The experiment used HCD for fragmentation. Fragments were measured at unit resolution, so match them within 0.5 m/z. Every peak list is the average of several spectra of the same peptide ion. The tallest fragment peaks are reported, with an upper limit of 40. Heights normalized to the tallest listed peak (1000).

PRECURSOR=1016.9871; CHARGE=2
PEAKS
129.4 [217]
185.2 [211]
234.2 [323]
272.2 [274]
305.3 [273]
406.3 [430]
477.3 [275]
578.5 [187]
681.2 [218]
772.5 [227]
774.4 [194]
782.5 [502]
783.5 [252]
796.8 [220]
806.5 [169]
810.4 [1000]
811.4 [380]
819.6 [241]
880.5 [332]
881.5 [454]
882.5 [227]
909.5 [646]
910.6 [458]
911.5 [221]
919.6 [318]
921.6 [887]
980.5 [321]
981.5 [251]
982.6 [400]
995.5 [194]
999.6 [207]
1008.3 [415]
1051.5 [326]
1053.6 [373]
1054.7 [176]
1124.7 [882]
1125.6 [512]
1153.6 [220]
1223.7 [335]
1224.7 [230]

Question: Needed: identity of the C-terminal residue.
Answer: Lysine, i.e. K.

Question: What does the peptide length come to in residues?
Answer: Residue count: 20.

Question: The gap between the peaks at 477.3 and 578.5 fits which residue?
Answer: They sit 101.2 apart, and that matches threonine (T) (residue mass 101.0).

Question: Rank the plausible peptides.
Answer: VIDDDDHVAATTTTTATASK
Confidence: 0.99

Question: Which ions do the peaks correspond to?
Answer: 234.2 is y2, 305.3 is y3, 406.3 is y4, 477.3 is y5, 578.5 is y6, 881.5 is y9, 982.6 is y10, 1053.6 is y11, 1124.7 is y12, 1223.7 is y13, 681.2 is y14²⁺, 810.4 is b7, 909.5 is b8, 980.5 is b9, 1051.5 is b10, 185.2 is a2, 1008.3 is precursor-H2O²⁺, 811.4 is b7 M+1, 882.5 is y9 M+1, 910.6 is b8 M+1, 981.5 is b9 M+1, 1054.7 is y11 M+1, 1125.6 is y12 M+1, 1224.7 is y13 M+1

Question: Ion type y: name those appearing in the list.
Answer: y2, y3, y4, y5, y6, y9, y10, y11, y12, y13 and y14.

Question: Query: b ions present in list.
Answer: b7, b8, b9 and b10.

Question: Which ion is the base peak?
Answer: The m/z 810.4 peak is b7, meaning the first 7 residues (VIDDDDH), charge 1+.